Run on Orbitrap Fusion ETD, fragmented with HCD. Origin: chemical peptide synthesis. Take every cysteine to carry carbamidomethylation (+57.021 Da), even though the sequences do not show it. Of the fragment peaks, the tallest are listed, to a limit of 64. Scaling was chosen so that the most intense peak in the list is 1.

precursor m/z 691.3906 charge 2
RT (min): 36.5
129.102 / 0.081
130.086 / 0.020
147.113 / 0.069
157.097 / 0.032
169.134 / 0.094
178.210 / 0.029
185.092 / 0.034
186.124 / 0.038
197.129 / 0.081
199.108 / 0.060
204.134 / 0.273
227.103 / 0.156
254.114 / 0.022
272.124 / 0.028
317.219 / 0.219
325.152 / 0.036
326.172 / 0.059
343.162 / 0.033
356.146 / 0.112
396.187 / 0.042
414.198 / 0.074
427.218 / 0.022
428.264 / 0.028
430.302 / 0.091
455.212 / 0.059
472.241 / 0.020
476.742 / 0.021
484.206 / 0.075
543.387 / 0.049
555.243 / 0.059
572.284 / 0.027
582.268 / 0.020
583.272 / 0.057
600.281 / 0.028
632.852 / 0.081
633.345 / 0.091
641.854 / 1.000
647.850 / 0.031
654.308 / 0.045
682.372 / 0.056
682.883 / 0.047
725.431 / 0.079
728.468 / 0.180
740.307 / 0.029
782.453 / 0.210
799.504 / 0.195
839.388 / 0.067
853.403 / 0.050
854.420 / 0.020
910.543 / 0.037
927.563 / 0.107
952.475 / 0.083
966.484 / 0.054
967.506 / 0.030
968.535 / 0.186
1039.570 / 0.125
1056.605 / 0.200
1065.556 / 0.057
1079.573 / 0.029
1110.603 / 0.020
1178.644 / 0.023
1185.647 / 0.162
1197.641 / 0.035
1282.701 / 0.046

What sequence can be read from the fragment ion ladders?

Neutral precursor mass: 1380.767 Da, from m/z 691.3906 at charge 2+.

The y series is read from the C-terminus and starts from water plus a proton (19.018):
y1 147.113: +128.095 = K
y2 204.134: +57.021 = G
y3 317.219: +113.085 = L/I
y4 430.302: +113.083 = L/I
y5 543.387: +113.085 = L/I
y7 728.468: +185.081 = a gap that could be A + N, or G + Q
y8 799.504: +71.036 = A
y9 927.563: +128.059 = Q
y10 1056.605: +129.042 = E
y11 1185.647: +129.042 = E
y12 1282.701: +97.054 = P
From the last y ion up to MH+: 99.07 = V

b series, N-terminal end first, starting from the mass of a proton (1.007):
b2 197.129: +196.122 = a gap that could be P + V
b3 326.172: +129.043 = E
b4 455.212: +129.040 = E
b5 583.272: +128.060 = Q
b6 654.308: +71.036 = A
b8 839.388: +185.080 = a gap that could be A + N, or G + Q
b9 952.475: +113.087 = L/I
b10 1065.556: +113.081 = L/I
b11 1178.644: +113.088 = L/I
Subtracting water and the last b ion from MH+: 185.12 = a gap that could be G + K

What the steps support is VPEEQA[185.080]LLLGK; they leave the rest open. Mass does not tell L from I, so L stands for either.

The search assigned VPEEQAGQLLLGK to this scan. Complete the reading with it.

GQ weighs 185.080, for the gap of 185.080.
The peptide's calculated mass is 1380.761 Da.

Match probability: 0.99
What each peak is: 129.102 (y1-H2O), 130.086 (y1-NH3), 147.113 (y1), 169.134 (a2), 186.124 (y2-H2O), 197.129 (b2), 199.108 (int(PE-CO)), 204.134 (y2), 227.103 (int(PE)), 317.219 (y3), 326.172 (b3), 356.146 (int(PEE)), 427.218 (a4), 430.302 (y4), 455.212 (b4), 484.206 (int(PEEQ)), 543.387 (y5), 555.243 (int(PEEQA)), 583.272 (b5), 632.852 (y12-H2O++), 633.345 (y12-NH3++), 641.854 (y12++), 654.308 (b6), 728.468 (y7), 799.504 (y8), 839.388 (b8), 910.543 (y9-NH3), 927.563 (y9), 952.475 (b9), 1039.570 (y10-NH3), 1056.605 (y10), 1065.556 (b10), 1178.644 (b11), 1185.647 (y11), 1282.701 (y12)